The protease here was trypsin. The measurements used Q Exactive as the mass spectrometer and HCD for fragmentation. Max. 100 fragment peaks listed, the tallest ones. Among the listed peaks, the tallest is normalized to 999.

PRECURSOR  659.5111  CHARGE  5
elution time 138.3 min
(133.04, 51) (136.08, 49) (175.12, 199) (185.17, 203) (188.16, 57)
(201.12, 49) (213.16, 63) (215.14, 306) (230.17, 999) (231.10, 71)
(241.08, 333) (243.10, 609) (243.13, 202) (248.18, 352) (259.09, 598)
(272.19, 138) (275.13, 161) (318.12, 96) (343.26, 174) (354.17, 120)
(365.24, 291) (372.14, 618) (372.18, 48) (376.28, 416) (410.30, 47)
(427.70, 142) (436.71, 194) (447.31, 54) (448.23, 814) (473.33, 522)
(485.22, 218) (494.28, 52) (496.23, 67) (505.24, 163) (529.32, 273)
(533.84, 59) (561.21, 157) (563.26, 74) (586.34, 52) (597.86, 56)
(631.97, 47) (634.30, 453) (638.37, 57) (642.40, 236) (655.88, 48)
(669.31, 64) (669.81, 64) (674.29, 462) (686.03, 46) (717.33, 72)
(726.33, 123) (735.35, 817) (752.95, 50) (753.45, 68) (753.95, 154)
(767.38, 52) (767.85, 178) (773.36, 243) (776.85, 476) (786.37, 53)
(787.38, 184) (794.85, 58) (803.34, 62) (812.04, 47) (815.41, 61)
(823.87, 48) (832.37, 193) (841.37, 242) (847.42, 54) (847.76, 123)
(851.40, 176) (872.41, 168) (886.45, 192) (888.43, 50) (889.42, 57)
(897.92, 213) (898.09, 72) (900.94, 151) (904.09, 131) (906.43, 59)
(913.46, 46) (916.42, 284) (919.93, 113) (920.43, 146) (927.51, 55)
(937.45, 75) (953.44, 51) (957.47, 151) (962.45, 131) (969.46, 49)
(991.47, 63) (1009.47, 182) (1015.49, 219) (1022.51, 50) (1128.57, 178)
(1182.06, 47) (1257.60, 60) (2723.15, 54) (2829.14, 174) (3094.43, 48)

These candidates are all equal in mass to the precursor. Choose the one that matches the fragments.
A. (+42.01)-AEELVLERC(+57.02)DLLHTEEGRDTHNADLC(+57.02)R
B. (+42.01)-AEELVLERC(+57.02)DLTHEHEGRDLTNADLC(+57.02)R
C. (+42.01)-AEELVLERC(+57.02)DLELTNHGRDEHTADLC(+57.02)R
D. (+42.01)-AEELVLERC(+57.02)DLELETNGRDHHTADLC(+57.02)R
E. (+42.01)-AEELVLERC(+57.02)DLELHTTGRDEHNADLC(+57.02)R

D, which is (+42.01)-AEELVLERC(+57.02)DLELETNGRDHHTADLC(+57.02)R. b and y ions matched: 9 for A, 9 for B, 14 for C, 19 for D and 11 for E.

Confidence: 99%
Peak identities: 175.12 -> y1 | 448.23 -> y3 | 563.26 -> y4 | 634.30 -> y5 | 735.35 -> y6 | 872.41 -> y7 | 436.71 -> y7(2+) | 1009.47 -> y8 | 505.24 -> y8(2+) | 669.31 -> y11(2+) | 726.33 -> y12(2+) | 776.85 -> y13(2+) | 841.37 -> y14(2+) | 897.92 -> y15(2+) | 962.45 -> y16(2+) | 904.09 -> y22(3+) | 243.10 -> b2 | 372.14 -> b3 | 485.22 -> b4 | 318.12 -> y2-NH3 | 717.33 -> y6-H2O | 427.70 -> y7-H2O(2+) | 496.23 -> y8-H2O(2+) | 767.85 -> y13-H2O(2+) | 832.37 -> y14-H2O(2+) | 953.44 -> y16-H2O(2+) | 354.17 -> internal EEL-H2O | 372.18 -> internal EEL | 561.21 -> internal ERC(+57.02)D | 133.04 -> C(cam) immonium | 669.81 -> y11(2+) 13C